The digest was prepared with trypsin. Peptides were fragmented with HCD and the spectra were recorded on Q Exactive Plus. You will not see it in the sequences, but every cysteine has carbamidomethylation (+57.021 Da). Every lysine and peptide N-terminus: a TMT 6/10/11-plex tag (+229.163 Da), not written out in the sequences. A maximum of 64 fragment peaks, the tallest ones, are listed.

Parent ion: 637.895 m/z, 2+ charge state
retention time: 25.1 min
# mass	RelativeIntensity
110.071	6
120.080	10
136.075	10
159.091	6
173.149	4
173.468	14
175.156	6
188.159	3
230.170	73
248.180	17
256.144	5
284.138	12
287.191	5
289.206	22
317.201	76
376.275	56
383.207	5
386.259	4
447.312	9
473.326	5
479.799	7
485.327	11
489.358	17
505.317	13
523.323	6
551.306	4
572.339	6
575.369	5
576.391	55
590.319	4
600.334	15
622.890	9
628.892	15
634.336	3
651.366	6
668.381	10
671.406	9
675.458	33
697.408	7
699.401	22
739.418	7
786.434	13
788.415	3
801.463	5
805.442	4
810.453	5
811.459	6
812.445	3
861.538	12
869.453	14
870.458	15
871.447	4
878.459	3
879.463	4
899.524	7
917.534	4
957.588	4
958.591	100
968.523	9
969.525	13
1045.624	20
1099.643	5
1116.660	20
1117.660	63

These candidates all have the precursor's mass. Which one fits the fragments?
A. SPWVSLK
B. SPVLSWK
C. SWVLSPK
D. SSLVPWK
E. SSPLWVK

Candidate A, SPWVSLK.

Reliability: 99%
Assignments:
159.091  immonium W
230.170  tag ion
256.144  int. PW-CO
284.138  int. PW
289.206  a1
317.201  b1
376.275  y1
383.207  int. PWV
386.259  a2
479.799  y6^2+
489.358  y2
572.339  a3
576.391  y3
600.334  b3
628.892  parent-H2O^2+
671.406  a4
675.458  y4
699.401  b4
786.434  b5
861.538  y5
899.524  b6
958.591  y6